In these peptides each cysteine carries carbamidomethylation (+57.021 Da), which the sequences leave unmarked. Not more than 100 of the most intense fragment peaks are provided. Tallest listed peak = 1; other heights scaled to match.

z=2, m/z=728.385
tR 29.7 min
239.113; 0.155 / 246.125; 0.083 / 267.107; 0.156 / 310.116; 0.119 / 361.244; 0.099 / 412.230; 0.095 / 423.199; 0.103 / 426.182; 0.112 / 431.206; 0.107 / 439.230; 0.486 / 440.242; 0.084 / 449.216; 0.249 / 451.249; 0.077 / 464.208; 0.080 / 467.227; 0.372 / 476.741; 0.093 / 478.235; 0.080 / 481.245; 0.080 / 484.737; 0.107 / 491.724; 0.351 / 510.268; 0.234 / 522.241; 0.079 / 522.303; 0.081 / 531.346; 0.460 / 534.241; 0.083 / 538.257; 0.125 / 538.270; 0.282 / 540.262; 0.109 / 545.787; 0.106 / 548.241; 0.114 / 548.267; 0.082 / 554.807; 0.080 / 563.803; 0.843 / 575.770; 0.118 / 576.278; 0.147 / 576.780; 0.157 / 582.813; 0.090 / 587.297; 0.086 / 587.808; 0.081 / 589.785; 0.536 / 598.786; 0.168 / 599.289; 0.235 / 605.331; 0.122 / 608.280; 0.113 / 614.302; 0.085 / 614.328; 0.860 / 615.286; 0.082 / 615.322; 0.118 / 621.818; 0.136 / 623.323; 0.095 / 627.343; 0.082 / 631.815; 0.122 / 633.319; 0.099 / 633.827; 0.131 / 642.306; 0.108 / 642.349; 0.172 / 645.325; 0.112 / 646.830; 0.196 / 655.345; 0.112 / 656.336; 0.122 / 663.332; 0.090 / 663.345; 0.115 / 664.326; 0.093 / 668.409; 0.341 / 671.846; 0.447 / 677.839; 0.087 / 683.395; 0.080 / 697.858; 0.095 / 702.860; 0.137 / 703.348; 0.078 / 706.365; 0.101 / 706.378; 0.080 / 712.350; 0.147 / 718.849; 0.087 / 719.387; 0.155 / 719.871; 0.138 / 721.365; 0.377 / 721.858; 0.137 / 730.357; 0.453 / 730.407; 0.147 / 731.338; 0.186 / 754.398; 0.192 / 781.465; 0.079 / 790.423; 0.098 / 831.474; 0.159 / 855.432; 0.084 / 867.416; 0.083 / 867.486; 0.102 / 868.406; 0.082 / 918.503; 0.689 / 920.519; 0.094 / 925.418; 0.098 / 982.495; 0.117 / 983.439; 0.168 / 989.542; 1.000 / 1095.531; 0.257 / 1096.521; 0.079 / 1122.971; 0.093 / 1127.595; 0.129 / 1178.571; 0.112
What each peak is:
* 361.24 = y3 +TLK
* 531.35 = y5 +GL
* 668.41 = y6 +H
* 831.47 = y7 +Y
* 918.50 = y8 +S
* 989.54 = y9 +A
* 563.80 = y10++ +H
* 614.33 = y11++ +T
* 671.85 = y12++ +D
* 467.23 = b4
* 538.26 = b5 +A
* 925.42 = b8 +SYH
* 491.72 = b9++ +G
* 1095.53 = b10 +L
* 548.27 = b10++
* 598.79 = b11++ +T
* 451.25 = y8-NH3++
* 605.33 = y11-H2O++
* 663.33 = y12-NH3++
* 449.22 = b4-H2O
* 1178.57 = b11-H2O
* 589.79 = b11-H2O++
* 439.23 = a4
* 510.27 = a5
* 719.39 = parent-H2O++
* 719.87 = parent-NH3++
* 239.11 = int(TH)
* 599.29 = b11++ isotope
Best candidate: IDTHASYHGLTLK
Confidence: 0.99
Lower-ranked matches: none
Modifications: none | Theoretical neutral mass: 1454.7518 Da | Explained intensity: 51% | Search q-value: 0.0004 | Measured neutral mass: 1454.755 Da

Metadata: This sample is of Adineta vaga origin. Conditions of this sample: material: whole animal soluble protein extract. The proteins had been digested by trypsin. Mass spectrometer: timsTOF Pro.